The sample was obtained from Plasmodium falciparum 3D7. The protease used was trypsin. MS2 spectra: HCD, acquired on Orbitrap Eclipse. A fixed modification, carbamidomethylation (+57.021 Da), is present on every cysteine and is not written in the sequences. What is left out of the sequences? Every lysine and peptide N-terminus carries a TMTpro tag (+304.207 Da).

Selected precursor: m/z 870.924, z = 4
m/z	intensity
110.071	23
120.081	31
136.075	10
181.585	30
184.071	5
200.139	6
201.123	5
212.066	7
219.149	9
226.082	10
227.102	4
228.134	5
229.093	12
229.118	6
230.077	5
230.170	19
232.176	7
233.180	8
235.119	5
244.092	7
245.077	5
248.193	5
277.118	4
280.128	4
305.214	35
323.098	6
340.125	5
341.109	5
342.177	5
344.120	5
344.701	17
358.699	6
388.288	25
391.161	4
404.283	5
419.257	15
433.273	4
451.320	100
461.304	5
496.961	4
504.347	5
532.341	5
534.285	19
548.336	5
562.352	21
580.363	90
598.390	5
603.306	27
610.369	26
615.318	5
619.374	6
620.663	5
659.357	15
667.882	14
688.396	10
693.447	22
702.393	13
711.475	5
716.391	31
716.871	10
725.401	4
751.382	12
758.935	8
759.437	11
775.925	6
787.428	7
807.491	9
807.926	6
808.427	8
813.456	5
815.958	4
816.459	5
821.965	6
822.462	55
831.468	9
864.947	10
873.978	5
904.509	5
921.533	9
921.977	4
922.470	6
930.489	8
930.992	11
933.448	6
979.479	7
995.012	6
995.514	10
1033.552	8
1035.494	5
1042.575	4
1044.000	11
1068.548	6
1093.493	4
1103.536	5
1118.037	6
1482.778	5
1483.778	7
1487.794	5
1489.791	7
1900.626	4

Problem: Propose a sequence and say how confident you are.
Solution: NDS(ph)IAKDS(ph)LNNDEFVENNLEK
Confidence: 99%

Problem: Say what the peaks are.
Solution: y1 451.320, y2 580.363, cleaved tag 305.214, imm(F) 120.081, b4-H3PO4 716.391, b3-H3PO4 603.306, b6-H3PO4^2 610.369, y3 693.447, y2-H2O 562.352, b2 534.285, b1 419.257, b6^2 659.357, b7-H3PO4^2 667.882, internal NN 229.093, b8-H3PO4^2 751.382, b13-H3PO4^2 1044.000, b7^2 716.871, b10-H3PO4^2 864.947, internal EN-H2O 226.082, y5 921.533, y4 807.491, b9-H3PO4^2+i 808.427, y6-NH3 1033.552, b12-H3PO4^2 979.479, internal EN 244.092, b5-H3PO4 787.428, internal LN-CO 200.139, internal VE 229.118, internal AKD 619.374, b9-H3PO4^2 807.926, internal ND 230.077, internal DE 245.077, y5-NH3 904.509, internal NND 344.120, internal KD 548.336, internal VE-CO 201.123, internal LN 228.134, internal AK 504.347, internal LNN 342.177, internal EF 277.118